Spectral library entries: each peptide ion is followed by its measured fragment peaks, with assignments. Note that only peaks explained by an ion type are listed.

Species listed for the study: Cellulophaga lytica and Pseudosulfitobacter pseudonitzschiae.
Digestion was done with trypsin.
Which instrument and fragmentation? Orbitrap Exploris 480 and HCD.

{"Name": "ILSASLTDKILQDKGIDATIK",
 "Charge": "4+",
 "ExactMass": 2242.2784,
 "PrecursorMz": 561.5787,
 "peak_list": [[199.181, 999, "a2"], [673.045, 828, "y19(3+)"], [829.970, 545, "y15(2+)"], [930.032, 527, "y17(2+)"], [131.081, 394, "int. SA-28"], [129.102, 361, "y1-18"], [620.355, 328, "y17(3+)"], [717.415, 323, "y7"], [227.176, 294, "b2"], [159.076, 288, "int. SA"], [886.514, 243, "y16(2+)"], [710.740, 217, "y20(3+)"], [147.113, 210, "y1"], [246.108, 200, "int. SAS"], [779.446, 196, "y14(2+)"], [173.128, 181, "int. LS-28"], [644.033, 173, "y18(3+)"], [432.285, 165, "y4"], [965.556, 160, "y18(2+)"], [960.540, 145, "y9"], [201.123, 145, "int. LS"], [1201.674, 145, "y11"], [721.932, 144, "y13(2+)"], [591.344, 127, "y16(3+)"], [130.086, 118, "y1-17"], [1009.061, 117, "y19(2+)"], [929.533, 100, "b9"], [1088.600, 98, "y10"], [845.511, 92, "y8"], [547.309, 88, "y5"], [228.098, 85, "int. SAS-18"], [183.113, 81, "int. LS-18"], [260.197, 79, "y2"], [545.302, 75, "y10(2+) 13C"], [423.258, 72, "y8(2+)"], [536.288, 65, "y10-17(2+)"], [1314.756, 61, "y12"], [699.403, 59, "y7-18"], [601.340, 58, "y11(2+)"], [544.801, 57, "y10(2+)"], [821.462, 57, "y15-17(2+)"]]}
Confidence: firm, 99%

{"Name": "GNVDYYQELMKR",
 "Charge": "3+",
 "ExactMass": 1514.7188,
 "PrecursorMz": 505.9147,
 "peak_list": [[136.076, 999, "imm Y"], [804.443, 771, "y6"], [565.788, 724, "y8(2+)"], [623.301, 723, "y9(2+)"], [172.072, 692, "b2"], [484.256, 632, "y7(2+)"], [676.382, 511, "y5"], [967.504, 403, "y7"], [672.833, 280, "y10(2+)"], [547.339, 275, "y4"], [155.045, 260, "b2-17"], [175.119, 182, "y1"], [394.212, 167, "y6-17(2+)"], [434.255, 161, "y3"], [402.724, 158, "y6(2+)"], [104.053, 132, "imm M"], [614.298, 132, "y9-18(2+)"], [393.719, 125, "y6-18(2+)"], [787.419, 125, "y6-17"], [279.099, 110, "int. DY"], [101.071, 104, "imm Q"], [102.055, 96, "imm E"], [303.214, 91, "y2"], [292.130, 91, "int. YQ"], [369.142, 84, "b4-17"], [614.786, 72, "y9-17(2+)"], [378.166, 68, "int. VDY"], [254.114, 65, "b3-17"]]}
Confidence: firm, 99%

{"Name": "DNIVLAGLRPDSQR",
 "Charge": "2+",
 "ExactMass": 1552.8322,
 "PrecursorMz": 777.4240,
 "peak_list": [[390.210, 999, "y3"], [720.412, 790, "y13(2+) 13C"], [719.910, 660, "y13(2+)"], [1164.637, 615, "b11"], [343.162, 375, "b3"], [230.078, 326, "b2"], [768.917, 280, "prec-17(2+)"], [175.119, 254, "y1"], [982.502, 246, "y9-17"], [442.230, 237, "b4"], [911.465, 214, "y8-17"], [602.290, 213, "y5"], [1095.596, 210, "y10-17"], [548.298, 156, "y10-17(2+)"], [768.420, 124, "prec-18(2+)"], [952.561, 102, "b9"], [1194.647, 102, "y11-17"], [1379.745, 100, "b13"], [555.317, 73, "b5"], [741.365, 62, "y6-17"], [1112.625, 53, "y10"], [500.273, 53, "y9(2+)"], [999.542, 49, "y9"], [315.167, 48, "a3"], [606.348, 44, "y11(2+)"], [1049.619, 40, "b10"], [1351.731, 38, "a13"], [626.348, 37, "b6"], [662.888, 36, "y12(2+)"], [928.500, 35, "y8"], [585.268, 35, "y5-17"], [711.393, 34, "y13-17(2+)"]]}
Confidence: firm, 99%

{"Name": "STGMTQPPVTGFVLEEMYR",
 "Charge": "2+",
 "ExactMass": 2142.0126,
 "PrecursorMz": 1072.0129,
 "peak_list": [[769.392, 999, "y13(2+)"], [1537.774, 984, "y13"], [1440.724, 215, "y12"], [1244.604, 204, "y10"], [588.245, 179, "b6-18"], [1143.550, 169, "y9"], [460.187, 132, "b5-18"], [246.109, 127, "b3"], [228.099, 101, "b3-18"], [606.255, 97, "b6"], [840.395, 92, "y6"], [478.198, 88, "b5"], [377.152, 85, "b4"], [598.269, 72, "y4"], [230.114, 69, "int. TQ"], [939.465, 64, "y7"], [824.410, 61, "y14-18(2+)"], [469.223, 59, "y3"], [727.308, 55, "y5"], [294.182, 54, "int. PPV"], [703.308, 49, "b7"], [349.155, 48, "a4"], [720.863, 47, "y12(2+)"], [1666.827, 45, "y14 13C"], [272.107, 42, "int. TGM-18"], [290.118, 41, "int. TGM"], [1520.764, 38, "y13-17"], [1665.834, 36, "y14"], [1086.522, 33, "y8"], [175.119, 31, "y1"], [1344.663, 31, "y11 13C"], [395.231, 30, "int. PPVT"], [1343.671, 30, "y11"], [899.431, 29, "b9"]]}
Confidence: firm, 99%

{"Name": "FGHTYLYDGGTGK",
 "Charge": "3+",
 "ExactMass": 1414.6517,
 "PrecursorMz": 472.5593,
 "peak_list": [[136.076, 999, "imm Y"], [534.252, 425, "y6"], [419.225, 303, "y5"], [697.315, 204, "y7"], [719.352, 189, "b6"], [606.268, 153, "b5"], [588.256, 104, "b5-18"], [204.134, 101, "y2"], [120.081, 99, "imm F"], [701.341, 87, "b6-18"], [129.102, 78, "y1-18"], [516.243, 61, "y6-18"], [443.204, 52, "b4"], [679.308, 51, "y7-18"], [691.357, 51, "a6"], [362.205, 50, "y4"], [305.183, 47, "y3"], [110.071, 46, "imm H"], [147.113, 44, "y1"], [578.272, 44, "a5"], [279.098, 42, "int. YD"], [425.192, 32, "b4-18"], [342.159, 28, "b3"], [349.162, 25, "y7(2+)"], [186.124, 21, "y2-18"], [459.199, 20, "int. GHTY"], [401.210, 19, "y5-18"], [195.087, 19, "int. GH"]]}
Confidence: firm, 99%